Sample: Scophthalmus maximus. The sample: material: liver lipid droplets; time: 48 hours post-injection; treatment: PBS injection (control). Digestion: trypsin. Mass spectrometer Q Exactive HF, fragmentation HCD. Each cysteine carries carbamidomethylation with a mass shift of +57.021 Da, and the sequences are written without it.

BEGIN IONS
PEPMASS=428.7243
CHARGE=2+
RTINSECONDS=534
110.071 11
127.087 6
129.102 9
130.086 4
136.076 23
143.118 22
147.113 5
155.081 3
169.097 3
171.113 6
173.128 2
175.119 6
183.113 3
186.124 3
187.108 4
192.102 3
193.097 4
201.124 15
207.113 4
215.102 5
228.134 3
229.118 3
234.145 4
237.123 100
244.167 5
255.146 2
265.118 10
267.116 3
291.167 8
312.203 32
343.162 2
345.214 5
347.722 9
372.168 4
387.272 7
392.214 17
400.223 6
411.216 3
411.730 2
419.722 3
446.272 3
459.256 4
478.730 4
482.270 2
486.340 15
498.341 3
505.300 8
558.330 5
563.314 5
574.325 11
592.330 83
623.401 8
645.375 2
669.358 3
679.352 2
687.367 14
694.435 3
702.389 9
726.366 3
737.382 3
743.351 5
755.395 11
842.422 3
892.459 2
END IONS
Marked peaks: 147.113 [y_1]; 234.145 [y_2]; 291.167 [y_3]; 392.214 [y_4]; 505.300 [y_5]; 592.330 [y_6]; 755.395 [y_7]; 265.118 [b_2]; 129.102 [y_1-18]; 130.086 [y_1-17]; 574.325 [y_6-18]; 737.382 [y_7-18]; 237.123 [a_2]; 419.722 [precursor-18(2+)]; 173.128 [internal SL-28]; 183.113 [internal SL-18]; 201.124 [internal SL]; 136.076 [imm(Y)]
What it could be:
1. TYSLTGSK | 99%
PTMs: none; Formula: C37H61N9O14; Backbone bonds with an ion: 7 of 7; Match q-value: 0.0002; Order taken from the database: none
Probable second peptide in the scan: YAHVVLR/2 at m/z 429.25, with 175.119 [y_1]; 372.168 [b_3]; 387.272 [y_3]; 486.340 [y_4]; 623.401 [y_5]; 694.435 [y_6]